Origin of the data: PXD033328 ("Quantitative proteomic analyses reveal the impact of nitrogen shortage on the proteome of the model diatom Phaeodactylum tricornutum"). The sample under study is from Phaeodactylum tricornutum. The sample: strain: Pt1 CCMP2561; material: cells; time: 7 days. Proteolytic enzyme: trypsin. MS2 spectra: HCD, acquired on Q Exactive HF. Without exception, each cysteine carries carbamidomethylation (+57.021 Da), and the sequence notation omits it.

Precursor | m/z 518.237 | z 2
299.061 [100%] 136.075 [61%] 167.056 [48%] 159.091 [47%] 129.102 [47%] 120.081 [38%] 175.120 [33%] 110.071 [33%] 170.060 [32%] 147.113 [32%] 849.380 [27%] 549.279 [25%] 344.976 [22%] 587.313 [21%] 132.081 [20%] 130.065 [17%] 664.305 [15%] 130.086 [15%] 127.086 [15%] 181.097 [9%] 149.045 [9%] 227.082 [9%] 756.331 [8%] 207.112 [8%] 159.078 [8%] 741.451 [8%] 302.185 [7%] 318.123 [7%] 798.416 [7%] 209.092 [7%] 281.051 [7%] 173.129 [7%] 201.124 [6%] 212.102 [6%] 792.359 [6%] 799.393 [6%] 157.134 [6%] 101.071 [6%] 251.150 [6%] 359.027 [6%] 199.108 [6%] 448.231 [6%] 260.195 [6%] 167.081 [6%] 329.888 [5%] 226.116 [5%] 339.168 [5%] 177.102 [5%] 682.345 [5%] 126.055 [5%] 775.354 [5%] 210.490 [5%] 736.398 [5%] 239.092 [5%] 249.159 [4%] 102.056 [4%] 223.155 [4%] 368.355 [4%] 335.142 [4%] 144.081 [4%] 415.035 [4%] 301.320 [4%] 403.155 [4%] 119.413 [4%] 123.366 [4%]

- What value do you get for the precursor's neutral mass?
  1034.459 Da, calculated as (m/z − 1.00728) × 2.

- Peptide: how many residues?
  8 residues long.

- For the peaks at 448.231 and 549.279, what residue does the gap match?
  gap=101.048; residue=threonine (T); residue mass=101.048

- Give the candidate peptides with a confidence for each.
  WGQDTLCR
Est. probability: 99%

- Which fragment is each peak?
  101.071 is imm. Q, 159.091 is imm. W, 175.120 is y1, 318.123 is y2-NH3, 335.142 is y2, 448.231 is y3, 549.279 is y4, 664.305 is y5, 792.359 is y6, 849.380 is y7

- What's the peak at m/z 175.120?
  Identity of m/z 175.120: y1 - the last residue (R), charge 1+.